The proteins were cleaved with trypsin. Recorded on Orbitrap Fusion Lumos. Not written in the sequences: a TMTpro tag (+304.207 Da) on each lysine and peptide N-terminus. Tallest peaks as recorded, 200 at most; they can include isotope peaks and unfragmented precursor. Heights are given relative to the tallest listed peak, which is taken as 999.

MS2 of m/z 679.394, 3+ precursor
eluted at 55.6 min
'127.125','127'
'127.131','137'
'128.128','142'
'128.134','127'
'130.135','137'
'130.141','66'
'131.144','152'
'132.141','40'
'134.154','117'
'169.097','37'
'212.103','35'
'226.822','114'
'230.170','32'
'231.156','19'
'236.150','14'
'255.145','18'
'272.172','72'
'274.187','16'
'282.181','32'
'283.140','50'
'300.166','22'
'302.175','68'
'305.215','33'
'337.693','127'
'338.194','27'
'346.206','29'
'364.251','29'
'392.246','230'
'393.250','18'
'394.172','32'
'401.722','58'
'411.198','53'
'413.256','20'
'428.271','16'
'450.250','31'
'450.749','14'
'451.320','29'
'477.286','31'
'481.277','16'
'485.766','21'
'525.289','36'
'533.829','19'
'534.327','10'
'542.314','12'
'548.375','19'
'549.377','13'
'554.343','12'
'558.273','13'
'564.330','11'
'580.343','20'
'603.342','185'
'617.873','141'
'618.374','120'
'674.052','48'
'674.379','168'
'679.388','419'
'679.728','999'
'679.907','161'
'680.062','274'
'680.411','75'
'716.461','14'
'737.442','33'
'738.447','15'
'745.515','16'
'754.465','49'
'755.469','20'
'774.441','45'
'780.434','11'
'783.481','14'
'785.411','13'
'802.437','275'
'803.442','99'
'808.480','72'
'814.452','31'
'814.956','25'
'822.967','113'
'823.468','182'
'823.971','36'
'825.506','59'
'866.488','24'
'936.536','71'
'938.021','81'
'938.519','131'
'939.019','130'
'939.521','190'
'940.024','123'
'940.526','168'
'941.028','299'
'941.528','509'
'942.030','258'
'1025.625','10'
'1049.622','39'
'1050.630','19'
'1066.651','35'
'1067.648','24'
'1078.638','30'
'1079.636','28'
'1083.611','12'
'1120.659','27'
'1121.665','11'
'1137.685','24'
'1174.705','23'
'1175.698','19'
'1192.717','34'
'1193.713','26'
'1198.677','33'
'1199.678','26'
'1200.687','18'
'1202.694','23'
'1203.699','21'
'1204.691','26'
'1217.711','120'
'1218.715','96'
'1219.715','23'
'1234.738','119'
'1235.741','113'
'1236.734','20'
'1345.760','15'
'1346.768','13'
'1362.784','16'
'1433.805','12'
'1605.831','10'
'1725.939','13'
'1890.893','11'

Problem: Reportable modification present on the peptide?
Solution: No.

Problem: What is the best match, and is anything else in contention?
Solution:
1) SPNAQPALQAVINRPR (0.99)

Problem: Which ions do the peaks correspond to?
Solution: 802.437 (b5), 392.246 (b1), 603.342 (b3), 823.468 (y15²⁺ 13C), 674.379 (b4), 131.144 (reporter ion), 128.128 (reporter ion), 617.873 (y11²⁺), 127.131 (reporter ion), 130.135 (reporter ion), 127.125 (reporter ion), 128.134 (reporter ion), 618.374 (y11²⁺ 13C), 1217.711 (y11-NH3), 1234.738 (y11), 134.154 (reporter ion), 822.967 (y15²⁺), 1235.741 (y11 13C), 803.442 (b5 13C), 1218.715 (y11-NH3 13C), 272.172 (y2), 808.480 (y7-NH3), 936.536 (y8-NH3), 130.141 (reporter ion), 825.506 (y7), 411.198 (int PNAQ), 283.140 (int PNA), 754.465 (y6), 774.441 (y14²⁺), 132.141 (reporter ion), 1049.622 (y9-NH3), 169.097 (int PA), 823.971 (y15²⁺ 13C2), 525.289 (y4-NH3), 1066.651 (y9), 212.103 (int PN), 737.442 (y6-NH3), 305.215 (intact tag), 282.181 (int PAL), 814.452 (y15-NH3²⁺), 477.286 (y8²⁺), 364.251 (a1), 1120.659 (y10-NH3), 814.956 (y15-NH3²⁺ 13C), 1137.685 (y10), 1067.648 (y9 13C), 1219.715 (y11-NH3 13C2), 580.343 (int PALQAV), 1236.734 (y11 13C2), 413.256 (y7²⁺), 755.469 (y6 13C), 533.829 (y9²⁺), 1050.630 (y9-NH3 13C), 393.250 (b1 13C), 255.145 (y2-NH3), 428.271 (y3), 1362.784 (y12), 481.277 (int PALQA), 1345.760 (y12-NH3), 738.447 (y6-NH3 13C), 1346.768 (y12-NH3 13C), 785.411 (b5-NH3), 542.314 (y4), 1083.611 (b8), 1121.665 (y10-NH3 13C), 534.327 (y9²⁺ 13C)

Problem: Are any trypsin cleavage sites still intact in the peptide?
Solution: No missed sites.

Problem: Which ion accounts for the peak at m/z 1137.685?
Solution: m/z 1137.685 is labelled y10, which refers to the last 10 residues (ALQAVINRPR), charge 1+.